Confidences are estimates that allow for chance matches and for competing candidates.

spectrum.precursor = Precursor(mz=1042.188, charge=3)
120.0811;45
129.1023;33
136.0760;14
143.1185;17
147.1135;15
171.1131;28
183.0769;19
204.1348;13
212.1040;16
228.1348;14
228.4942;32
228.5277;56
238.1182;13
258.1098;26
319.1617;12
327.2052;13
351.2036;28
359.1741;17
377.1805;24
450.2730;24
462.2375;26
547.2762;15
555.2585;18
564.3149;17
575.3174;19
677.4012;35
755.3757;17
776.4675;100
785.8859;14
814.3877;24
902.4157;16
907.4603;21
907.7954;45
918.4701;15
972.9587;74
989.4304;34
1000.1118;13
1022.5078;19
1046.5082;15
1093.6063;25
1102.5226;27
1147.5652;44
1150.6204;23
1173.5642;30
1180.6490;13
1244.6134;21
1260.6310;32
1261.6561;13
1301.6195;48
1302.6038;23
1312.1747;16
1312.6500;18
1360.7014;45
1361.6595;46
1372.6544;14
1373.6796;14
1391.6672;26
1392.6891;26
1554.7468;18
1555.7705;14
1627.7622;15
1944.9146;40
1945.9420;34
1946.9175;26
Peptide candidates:
1) EAGFPPGVVNIVPGYGPTAGAAISSHMDID(cam)K, probability 0.60
2) EAGFPPGVVNIVPGYGPTAGAAISSHMDIDK(cam), probability 0.05
3) EAGFPPGVVNIVPGYGPTAGAAISSHMD(cam)IDK, probability 0.05
4) anything else, probability 0.30
These differ only in where the modification sits.
Observed mass: 3123.542 Da
Peak identities (best match):
imm F 120.0811
y1-18 129.1023
imm Y 136.0760
y1 147.1135
b2-18 183.0769
b3 258.1098
y2 319.1617
int(VNI) 327.2052
int(PPGV) 351.2036
int(PPGVV) 450.2730
y4 547.2762
int(PPGVVN) 564.3149
b8 755.3757
y15^2+ 785.8859
y16^2+ 814.3877
y7 902.4157
y19^2+ 972.9587
y8 989.4304
y20^2+ 1022.5078
y9 1102.5226
y10 1173.5642
b12 1180.6490
y11 1244.6134
y12 1301.6195
y26^2+ 1312.1747
y27^2+ 1360.7014
y13 1372.6544
y16 1627.7622
y19 1944.9146

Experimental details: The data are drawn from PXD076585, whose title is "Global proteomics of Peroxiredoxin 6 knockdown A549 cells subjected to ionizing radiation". The analysed material came from Homo sapiens. The study asks which proteome changes make Peroxiredoxin 6 (PRDX6) knockdown A549 lung cancer cells more sensitive to ionizing-radiation-induced cell death. Cells were given PRDX6 knockdown, 4 Gy ionizing radiation, or both, and profiled by global proteomics. Conditions of this sample: strain: A549; material: cells. Digestion: trypsin. MS2 spectra: HCD, acquired on Orbitrap Exploris 480.